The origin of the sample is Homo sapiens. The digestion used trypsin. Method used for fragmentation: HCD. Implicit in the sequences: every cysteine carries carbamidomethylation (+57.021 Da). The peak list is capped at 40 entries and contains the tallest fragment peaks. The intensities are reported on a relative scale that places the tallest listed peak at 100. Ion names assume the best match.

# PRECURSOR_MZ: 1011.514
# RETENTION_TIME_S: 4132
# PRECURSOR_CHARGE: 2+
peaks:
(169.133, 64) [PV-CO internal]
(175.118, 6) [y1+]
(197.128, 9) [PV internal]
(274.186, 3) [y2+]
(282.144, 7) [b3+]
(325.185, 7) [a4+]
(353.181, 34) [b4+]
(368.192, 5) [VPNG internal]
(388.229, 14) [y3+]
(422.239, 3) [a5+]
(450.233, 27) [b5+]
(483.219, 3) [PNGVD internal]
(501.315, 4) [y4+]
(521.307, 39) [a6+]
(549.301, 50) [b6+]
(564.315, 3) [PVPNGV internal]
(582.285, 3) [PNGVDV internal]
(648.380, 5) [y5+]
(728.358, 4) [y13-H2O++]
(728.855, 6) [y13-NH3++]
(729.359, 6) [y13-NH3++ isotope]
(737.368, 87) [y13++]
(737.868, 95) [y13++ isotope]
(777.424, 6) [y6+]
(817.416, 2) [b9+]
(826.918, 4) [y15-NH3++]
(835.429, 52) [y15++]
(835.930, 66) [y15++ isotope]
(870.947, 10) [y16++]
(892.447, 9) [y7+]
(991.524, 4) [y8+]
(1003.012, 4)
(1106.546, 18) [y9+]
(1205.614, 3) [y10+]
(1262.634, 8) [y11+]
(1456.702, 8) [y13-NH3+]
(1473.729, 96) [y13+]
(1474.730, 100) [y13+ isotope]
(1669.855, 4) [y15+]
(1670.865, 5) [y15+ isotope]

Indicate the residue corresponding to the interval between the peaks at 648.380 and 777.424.
Peak-to-peak difference 129.044; matches glutamate (E), residue mass 129.043.

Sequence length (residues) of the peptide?
The peptide has 19 residues.

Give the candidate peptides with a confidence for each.
(-17.03)-QGLAPVPNGVDVDEFINVR
Estimated confidence: secure

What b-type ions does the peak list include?
b3, b4, b5, b6 and b9.

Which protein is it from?
Cadherin-8 (CDH8, P55286), residues 710 to 728.